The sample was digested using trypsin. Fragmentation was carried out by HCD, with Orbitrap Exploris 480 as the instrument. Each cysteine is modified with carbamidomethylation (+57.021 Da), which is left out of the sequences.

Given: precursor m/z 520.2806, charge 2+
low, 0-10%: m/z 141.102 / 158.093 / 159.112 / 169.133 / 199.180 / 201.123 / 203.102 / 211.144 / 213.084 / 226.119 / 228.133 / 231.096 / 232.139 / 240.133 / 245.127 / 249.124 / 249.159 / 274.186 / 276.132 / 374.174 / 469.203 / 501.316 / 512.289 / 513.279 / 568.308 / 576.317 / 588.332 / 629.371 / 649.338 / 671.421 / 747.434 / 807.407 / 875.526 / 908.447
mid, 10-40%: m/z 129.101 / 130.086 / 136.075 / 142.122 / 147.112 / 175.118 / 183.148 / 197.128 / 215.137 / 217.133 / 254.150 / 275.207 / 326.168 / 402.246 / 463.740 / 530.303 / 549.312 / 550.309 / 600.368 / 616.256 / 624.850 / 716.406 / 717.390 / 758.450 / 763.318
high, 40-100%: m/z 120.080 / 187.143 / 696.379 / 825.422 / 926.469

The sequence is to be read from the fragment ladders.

For precursor m/z 520.2806 and charge 2+: neutral mass 1038.547 Da.

y ladder (C-terminus first), start = water + proton (19.018):
y1 175.118: +156.100 = R
y2 274.186: +99.068 = V
y3 402.246: +128.060 = Q
y4 549.312: +147.066 = F
y5 696.379: +147.067 = F
y6 825.422: +129.043 = E
y7 926.469: +101.047 = T
Subtract the last y ion from the whole peptide (MH+): 113.08 = L/I

Calculated mass 1038.550 Da; matched peptide ITEFFQVR. Note that the steps do not separate L from I.

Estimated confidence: very strong
Fragment matches: y1 (175.12), y2 (274.19), y3 (402.25), y4 (549.31), y5 (696.38), y6 (825.42), y7 (926.47), y7++ (463.74), b2 (215.14), y1-NH3 (158.09), y6-H2O (807.41), b2-H2O (197.13), b3-H2O (326.17), a2 (187.14), internal TE-CO (203.10), internal TE-H2O (213.08), internal QV (228.13), internal TE (231.10), internal FQ (276.13), imm. F (120.08)